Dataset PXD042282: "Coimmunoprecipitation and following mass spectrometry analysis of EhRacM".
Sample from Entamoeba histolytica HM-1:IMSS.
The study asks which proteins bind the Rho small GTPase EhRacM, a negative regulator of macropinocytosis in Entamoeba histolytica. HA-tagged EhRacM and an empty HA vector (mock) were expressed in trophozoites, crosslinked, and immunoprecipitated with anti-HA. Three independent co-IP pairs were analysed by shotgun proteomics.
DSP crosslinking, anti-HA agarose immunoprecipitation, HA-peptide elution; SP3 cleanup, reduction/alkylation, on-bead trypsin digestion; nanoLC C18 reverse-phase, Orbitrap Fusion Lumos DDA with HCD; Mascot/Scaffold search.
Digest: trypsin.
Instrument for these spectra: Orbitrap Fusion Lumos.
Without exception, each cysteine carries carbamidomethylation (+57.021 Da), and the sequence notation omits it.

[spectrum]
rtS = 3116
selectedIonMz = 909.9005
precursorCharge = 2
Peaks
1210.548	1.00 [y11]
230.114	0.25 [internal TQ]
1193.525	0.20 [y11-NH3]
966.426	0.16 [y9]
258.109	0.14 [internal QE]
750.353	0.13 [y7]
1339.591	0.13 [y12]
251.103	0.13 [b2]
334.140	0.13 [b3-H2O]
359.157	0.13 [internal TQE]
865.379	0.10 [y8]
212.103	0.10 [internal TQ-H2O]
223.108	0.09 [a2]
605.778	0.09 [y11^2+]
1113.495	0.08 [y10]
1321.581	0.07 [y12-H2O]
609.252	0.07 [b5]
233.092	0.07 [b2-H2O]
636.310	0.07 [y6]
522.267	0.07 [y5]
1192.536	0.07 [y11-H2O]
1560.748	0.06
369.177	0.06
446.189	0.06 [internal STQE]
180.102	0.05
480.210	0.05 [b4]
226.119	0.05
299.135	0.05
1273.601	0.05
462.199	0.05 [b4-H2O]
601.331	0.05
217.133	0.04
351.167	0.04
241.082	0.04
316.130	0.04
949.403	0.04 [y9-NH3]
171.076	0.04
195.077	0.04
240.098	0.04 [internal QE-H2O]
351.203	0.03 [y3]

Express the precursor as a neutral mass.
Result 1817.786 Da; calc: (m/z − 1.00728) × 2.

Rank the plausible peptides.
YSTQEPFTDNNGNGFK, secure, 99%

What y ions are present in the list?
y3, y5, y6, y7, y8, y9, y10, y11 and y12.

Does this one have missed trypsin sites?
Missed sites: 0.

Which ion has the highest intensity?
m/z 1210.548, ion y11, the last 11 residues (PFTDNNGNGFK), charge 1+.

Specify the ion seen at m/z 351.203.
The ion y3 accounts for m/z 351.203: the last 3 residues (GFK), charge 1+.